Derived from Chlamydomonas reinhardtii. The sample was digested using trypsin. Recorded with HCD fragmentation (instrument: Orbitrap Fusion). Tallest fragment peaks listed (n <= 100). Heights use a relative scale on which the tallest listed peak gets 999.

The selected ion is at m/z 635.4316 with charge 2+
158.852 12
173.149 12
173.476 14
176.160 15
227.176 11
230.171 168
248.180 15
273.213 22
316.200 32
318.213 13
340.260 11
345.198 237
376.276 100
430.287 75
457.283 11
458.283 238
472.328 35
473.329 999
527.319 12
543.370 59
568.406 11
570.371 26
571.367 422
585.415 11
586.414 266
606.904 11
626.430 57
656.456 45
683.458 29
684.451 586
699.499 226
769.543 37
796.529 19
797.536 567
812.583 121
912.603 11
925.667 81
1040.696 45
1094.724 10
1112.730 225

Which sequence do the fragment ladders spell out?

The precursor at m/z 635.4316, charge 2+, has a neutral mass of 1268.849 Da.

y series read C-terminus first; origin at water plus a proton (19.018):
y1 376.276: +357.258 = K(+229.16)
y2 473.329: +97.053 = P
y3 586.414: +113.085 = L/I
y4 699.499: +113.085 = L/I
y5 812.583: +113.084 = L/I
y6 925.667: +113.084 = L/I
Remainder from the last y ion to MH+: 344.19 = D with the terminal +229.16

b series, read from the N-terminus, starting from a proton (1.007):
b1 345.198: +344.191 = D with the terminal +229.16
b2 458.283: +113.085 = L/I
b3 571.367: +113.084 = L/I
b4 684.451: +113.084 = L/I
b5 797.536: +113.085 = L/I
What remains between the final b ion and the whole peptide (MH+, less water)? 454.31 = a mass that would fit K(+229.16) + P

Sequence matched: (+229.16)-DLLLLPK(+229.16) (theoretical mass 1268.847 Da). Telling L from I takes more than these masses.

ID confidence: almost certain
Interpreted peaks: 227.176 is internal-LL, 230.171 is tag ion, 340.260 is internal-LLL, 345.198 is b1, 376.276 is y1, 430.287 is a2, 458.283 is b2, 473.329 is y2, 543.370 is a3, 568.406 is y3-H2O, 571.367 is b3, 586.414 is y3, 626.430 is parent-H2O 2+, 656.456 is a4, 684.451 is b4, 699.499 is y4, 769.543 is a5, 797.536 is b5, 812.583 is y5, 925.667 is y6